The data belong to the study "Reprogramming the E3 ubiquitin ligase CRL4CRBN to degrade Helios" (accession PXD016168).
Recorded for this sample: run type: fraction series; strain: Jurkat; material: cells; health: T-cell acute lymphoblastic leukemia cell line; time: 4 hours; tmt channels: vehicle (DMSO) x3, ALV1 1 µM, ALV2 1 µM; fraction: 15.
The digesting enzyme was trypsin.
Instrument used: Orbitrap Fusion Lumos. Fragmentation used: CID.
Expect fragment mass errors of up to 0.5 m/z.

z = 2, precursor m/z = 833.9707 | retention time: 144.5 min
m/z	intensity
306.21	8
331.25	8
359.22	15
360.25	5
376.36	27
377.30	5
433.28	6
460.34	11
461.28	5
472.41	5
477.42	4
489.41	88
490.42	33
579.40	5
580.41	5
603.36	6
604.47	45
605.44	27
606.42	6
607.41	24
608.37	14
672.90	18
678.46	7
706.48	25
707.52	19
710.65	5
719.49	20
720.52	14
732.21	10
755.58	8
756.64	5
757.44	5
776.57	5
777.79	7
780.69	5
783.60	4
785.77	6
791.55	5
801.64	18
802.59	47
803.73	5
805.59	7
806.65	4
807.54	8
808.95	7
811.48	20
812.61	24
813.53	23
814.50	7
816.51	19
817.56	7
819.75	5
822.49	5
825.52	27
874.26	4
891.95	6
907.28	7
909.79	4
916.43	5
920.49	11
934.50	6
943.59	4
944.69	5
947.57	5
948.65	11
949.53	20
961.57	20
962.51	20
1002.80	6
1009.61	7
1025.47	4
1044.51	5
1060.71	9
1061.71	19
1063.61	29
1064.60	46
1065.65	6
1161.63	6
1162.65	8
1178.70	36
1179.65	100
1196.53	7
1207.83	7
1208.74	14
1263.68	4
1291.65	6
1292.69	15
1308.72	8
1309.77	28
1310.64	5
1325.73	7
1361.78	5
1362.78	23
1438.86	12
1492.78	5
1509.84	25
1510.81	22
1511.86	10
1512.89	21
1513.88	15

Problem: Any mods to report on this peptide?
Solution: Yes, report a TMT 6/10/11-plex tag on the N-terminus and a TMT 6/10/11-plex tag on K10.

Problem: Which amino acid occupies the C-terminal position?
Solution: K, that is, lysine.

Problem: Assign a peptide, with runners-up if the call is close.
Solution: [TMT6plex]-ETFVEIDDLK[TMT6plex]
Assignment confidence: 99%
Alternatives: none in contention

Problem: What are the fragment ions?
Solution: y(2) = 489.41; y(3) = 604.47; b(8) = 1178.70; y(2) iso1 = 490.42; b(7) = 1063.61; y(1) = 376.36; b(4) = 706.48; b(3) = 607.41; y(4) = 719.49; y(6) = 961.57; b(1) = 359.22; b(6) = 948.65; b(2) = 460.34; y(7) = 1060.71; a(1) = 331.25; a(5) = 807.54; y(9) = 1308.72; y(8) = 1207.83; a(4) = 678.46; b(9) = 1291.65; b(1) iso1 = 360.25; y(1) iso1 = 377.30; a(3) = 579.40; y(6)-H2O = 943.59

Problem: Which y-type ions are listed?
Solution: y1, y2, y3, y4, y6, y7, y8 and y9.

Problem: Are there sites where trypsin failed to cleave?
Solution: No.